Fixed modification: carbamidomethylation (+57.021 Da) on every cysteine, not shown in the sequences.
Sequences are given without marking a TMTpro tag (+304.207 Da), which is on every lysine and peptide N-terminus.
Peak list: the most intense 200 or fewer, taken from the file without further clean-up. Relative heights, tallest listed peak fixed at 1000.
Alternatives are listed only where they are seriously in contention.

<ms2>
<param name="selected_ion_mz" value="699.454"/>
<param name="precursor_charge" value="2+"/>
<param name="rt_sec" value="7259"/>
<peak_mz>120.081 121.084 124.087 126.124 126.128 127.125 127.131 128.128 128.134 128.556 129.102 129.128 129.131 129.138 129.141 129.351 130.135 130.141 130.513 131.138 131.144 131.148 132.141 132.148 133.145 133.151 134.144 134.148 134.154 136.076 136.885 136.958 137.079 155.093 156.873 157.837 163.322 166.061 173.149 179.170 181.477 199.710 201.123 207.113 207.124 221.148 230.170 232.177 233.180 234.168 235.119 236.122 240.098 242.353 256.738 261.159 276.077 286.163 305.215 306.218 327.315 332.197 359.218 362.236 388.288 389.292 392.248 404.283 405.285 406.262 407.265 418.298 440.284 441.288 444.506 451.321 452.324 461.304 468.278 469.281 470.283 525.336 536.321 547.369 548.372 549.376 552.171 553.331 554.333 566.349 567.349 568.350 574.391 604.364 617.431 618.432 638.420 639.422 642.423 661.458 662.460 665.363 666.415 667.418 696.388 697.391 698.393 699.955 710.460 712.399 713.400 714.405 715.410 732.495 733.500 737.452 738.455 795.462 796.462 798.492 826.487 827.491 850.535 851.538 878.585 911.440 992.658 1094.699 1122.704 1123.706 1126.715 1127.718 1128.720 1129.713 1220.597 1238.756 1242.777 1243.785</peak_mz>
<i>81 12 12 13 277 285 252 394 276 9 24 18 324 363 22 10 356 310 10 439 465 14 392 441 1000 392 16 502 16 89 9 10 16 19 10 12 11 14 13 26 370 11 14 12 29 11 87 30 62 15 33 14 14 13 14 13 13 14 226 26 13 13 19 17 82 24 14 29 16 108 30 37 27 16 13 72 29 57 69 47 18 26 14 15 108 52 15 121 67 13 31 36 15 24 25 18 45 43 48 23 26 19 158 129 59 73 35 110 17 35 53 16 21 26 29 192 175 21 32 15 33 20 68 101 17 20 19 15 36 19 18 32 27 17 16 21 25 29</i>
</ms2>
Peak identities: 120.08 [imm. F], 121.08 [imm. F+i], 126.12 [reporter], 126.13 [reporter], 127.13 [reporter], 127.13 [reporter], 128.13 [reporter], 128.13 [reporter], 129.13 [reporter], 129.13 [reporter], 129.14 [reporter], 129.14 [reporter], 130.14 [reporter], 130.14 [reporter], 131.14 [reporter], 131.14 [reporter], 131.15 [reporter], 132.14 [reporter], 132.15 [reporter], 133.15 [reporter], 133.15 [reporter], 134.14 [reporter], 134.15 [reporter], 134.15 [reporter], 305.22 [cleaved tag], 306.22 [cleaved tag+i], 332.20 [int. FLA], 406.26 [b1], 407.27 [b1+i], 451.32 [y1], 452.32 [y1+i], 525.34 [a2], 548.37 [y2], 549.38 [y2+i], 553.33 [b2], 554.33 [b2+i], 638.42 [a3], 661.46 [y3], 666.42 [b3], 667.42 [b3+i], 732.50 [y4], 737.45 [b4], 738.46 [b4+i], 850.54 [b5]
Assignment: TFLALPK, probability 0.50 / TFALLPK, probability 0.25 / anything else, probability 0.25
Two adjacent residues could be the other way round.
Precursor neutral mass: 1396.893 Da

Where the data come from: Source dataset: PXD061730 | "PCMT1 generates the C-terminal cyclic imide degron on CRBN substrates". The study covers Homo sapiens and Mus musculus. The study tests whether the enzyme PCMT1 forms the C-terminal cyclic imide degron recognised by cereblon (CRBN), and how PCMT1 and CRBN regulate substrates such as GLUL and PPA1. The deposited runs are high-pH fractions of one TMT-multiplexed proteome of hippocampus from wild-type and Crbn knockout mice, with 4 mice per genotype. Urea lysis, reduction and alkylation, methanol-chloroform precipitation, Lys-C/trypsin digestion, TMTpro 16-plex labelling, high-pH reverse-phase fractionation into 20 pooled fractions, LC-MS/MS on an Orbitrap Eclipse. Conditions of this sample: run type: fraction series; material: hippocampus; tmt channels: wild type and Crbn knockout mice (4 each); fraction: 7. Proteolysis: trypsin. Instrument = Orbitrap Eclipse; fragmentation = HCD.